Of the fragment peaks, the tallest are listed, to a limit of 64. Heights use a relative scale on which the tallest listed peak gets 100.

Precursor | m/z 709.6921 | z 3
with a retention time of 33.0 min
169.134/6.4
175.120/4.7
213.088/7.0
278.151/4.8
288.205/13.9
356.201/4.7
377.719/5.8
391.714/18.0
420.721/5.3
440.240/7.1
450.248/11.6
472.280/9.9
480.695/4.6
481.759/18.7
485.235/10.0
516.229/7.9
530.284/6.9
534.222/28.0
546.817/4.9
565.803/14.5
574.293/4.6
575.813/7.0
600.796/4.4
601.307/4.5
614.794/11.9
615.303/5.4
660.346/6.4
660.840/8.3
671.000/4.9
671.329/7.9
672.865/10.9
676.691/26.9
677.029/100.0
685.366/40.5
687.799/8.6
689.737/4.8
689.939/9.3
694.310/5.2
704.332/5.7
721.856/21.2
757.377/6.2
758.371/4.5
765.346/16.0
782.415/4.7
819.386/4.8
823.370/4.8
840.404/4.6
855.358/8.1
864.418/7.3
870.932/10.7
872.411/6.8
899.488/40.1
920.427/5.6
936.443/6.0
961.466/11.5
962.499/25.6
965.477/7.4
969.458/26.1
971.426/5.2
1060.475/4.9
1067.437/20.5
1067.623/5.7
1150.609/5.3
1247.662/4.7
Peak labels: 213.09 = int. PD, 391.71 = b7^2+, 440.24 = b8^2+, 450.25 = y8^2+, 481.76 = b9-98^2+, 530.28 = b10-98^2+, 565.80 = b11-98^2+, 575.81 = y11-98^2+, 614.79 = b11^2+, 672.87 = y13-98^2+, 677.03 = p-98^3+, 685.37 = b6, 721.86 = y13^2+, 757.38 = y14^2+, 782.42 = b7, 899.49 = y8, 1150.61 = y11-98, 1247.66 = y12-98
Candidates:
1) KREEAAPPT[Phospho]PAPDDLAQLK 0.90
PTMs: phosphorylation on T9
Calculated mass: 2126.0409 Da
Precursor mass error: +6.4 ppm
Share of listed intensity explained: 45%
Bonds covered: 5 of 18
Species: Mus musculus
Precursor neutral mass: 2126.054 Da
Residues the ladder does not order: K1-A5, T9-A11, P12-K19

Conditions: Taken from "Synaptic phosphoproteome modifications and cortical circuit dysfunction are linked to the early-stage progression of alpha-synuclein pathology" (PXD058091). The specimen is from Mus musculus. The sample: strain: C57; material: sensorimotor cortex homogenate; treatment: alpha-synuclein preformed fibrils; time: 3 months post-injection; extract: phosphopeptide enrichment (PolyMAC). The peptides result from digestion with trypsin. Run on Orbitrap Fusion Lumos, fragmented with HCD.